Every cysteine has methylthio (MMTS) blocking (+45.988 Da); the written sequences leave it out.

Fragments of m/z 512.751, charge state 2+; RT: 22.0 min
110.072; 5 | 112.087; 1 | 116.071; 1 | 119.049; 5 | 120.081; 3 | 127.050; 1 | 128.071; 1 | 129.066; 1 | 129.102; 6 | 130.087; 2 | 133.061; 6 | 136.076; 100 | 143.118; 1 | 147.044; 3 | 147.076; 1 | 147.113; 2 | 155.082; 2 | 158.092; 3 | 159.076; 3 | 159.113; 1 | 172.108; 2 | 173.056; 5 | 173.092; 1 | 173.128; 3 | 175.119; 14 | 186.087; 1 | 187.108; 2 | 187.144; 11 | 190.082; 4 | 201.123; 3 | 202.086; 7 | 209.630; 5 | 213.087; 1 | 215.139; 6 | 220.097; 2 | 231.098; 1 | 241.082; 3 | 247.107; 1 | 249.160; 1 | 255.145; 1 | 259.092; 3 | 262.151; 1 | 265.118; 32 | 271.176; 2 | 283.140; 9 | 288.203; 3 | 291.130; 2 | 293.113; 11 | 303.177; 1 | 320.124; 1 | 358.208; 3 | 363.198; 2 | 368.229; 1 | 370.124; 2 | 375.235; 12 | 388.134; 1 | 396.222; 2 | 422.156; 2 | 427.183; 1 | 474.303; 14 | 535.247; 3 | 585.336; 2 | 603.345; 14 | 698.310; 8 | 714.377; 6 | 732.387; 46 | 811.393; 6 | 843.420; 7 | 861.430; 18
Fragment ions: 175.119 y1 +R, 288.203 y2 +L, 375.235 y3 +S, 474.303 y4 +V, 603.345 y5 +E, 732.387 y6 +E, 861.430 y7 +E, 293.113 b2 +YE, 422.156 b3 +E, 158.092 y1-NH3, 271.176 y2-NH3, 358.208 y3-NH3, 585.336 y5-H2O, 714.377 y6-H2O, 843.420 y7-H2O, 265.118 a2, 159.113 int(VS-CO), 173.128 int(SL-CO), 187.108 int(VS), 201.123 int(SL), 231.098 int(EE-CO), 241.082 int(EE-H2O), 259.092 int(EE), 370.124 int(EEE-H2O), 388.134 int(EEE), 112.087 R-NH3 immonium, 136.076 Y immonium
Peptide call: YEEEVSLR
Certainty: 0.90
Chemical formula: C44H69N11O17
Monoisotopic mass: 1023.4873 Da
Bond coverage: 7 of 7
Precursor neutral mass: 1023.487 Da
Residues the ladder does not order: none

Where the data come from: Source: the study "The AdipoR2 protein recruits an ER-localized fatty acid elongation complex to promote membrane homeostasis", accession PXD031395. Organisms in this study: Caenorhabditis elegans and Homo sapiens. The digesting enzyme was trypsin. Method used for fragmentation: HCD.